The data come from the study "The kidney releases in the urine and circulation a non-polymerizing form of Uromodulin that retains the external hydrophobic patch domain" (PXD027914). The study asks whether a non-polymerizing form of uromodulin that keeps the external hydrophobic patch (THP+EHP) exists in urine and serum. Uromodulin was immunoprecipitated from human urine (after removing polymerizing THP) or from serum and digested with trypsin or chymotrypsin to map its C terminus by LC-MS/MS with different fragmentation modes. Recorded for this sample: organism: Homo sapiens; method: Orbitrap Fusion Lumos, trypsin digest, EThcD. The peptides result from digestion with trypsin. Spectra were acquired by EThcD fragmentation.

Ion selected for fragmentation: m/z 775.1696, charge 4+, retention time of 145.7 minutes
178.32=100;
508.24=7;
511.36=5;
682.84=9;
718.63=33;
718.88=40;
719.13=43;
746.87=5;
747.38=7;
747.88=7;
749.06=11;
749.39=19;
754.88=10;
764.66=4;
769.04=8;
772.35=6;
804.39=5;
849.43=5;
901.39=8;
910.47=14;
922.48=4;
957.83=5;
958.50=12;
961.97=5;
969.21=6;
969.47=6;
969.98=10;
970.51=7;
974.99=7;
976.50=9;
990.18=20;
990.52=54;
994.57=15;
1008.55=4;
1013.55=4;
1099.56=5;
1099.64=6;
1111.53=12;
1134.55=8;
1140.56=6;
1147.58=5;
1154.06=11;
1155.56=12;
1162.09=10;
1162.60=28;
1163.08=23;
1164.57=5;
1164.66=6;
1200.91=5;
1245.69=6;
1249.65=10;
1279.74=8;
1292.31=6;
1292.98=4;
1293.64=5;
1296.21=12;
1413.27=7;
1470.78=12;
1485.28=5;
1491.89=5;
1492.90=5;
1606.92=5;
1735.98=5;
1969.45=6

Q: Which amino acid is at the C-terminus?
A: R (arginine).

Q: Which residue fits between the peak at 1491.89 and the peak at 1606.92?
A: The spacing comes out at 115.03. That corresponds to aspartate (D), residue mass 115.03.

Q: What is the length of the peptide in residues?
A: Peptide length = 28 residues.

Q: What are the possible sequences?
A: ILPLGC[Carbamidomethyl]IPVAVELVDGARPLPEYTHPDR
Assignment confidence: almost certain, 99%
Other possibilities: none

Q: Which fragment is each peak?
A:
| m/z | ion |
|---|---|
| 754.88 | y13++ |
| 957.83 | y26+++ |
| 718.63 | y26++++ |
| 508.24 | z4+ |
| 772.35 | z6+ |
| 901.39 | z7+ |
| 1111.53 | z9+ |
| 682.84 | z11++ |
| 746.87 | z13++ |
| 804.39 | z14++ |
| 910.47 | z16++ |
| 974.99 | z17++ |
| 990.18 | z27+++ |
| 511.36 | c5+ |
| 1279.74 | c12+ |
| 1491.89 | c14+ |
| 1606.92 | c15+ |
| 994.57 | c19++ |
| 1099.64 | c21++ |
| 1245.69 | c23++ |
| 1296.21 | c24++ |
| 1413.27 | c26++ |
| 1470.78 | c27++ |
| 718.88 | y26++++ isotope |
| 719.13 | y26++++ 2nd isotope |
| 747.38 | z13++ isotope |
| 747.88 | z13++ 2nd isotope |
| 990.52 | z27+++ isotope |
| 1492.90 | c14+ isotope |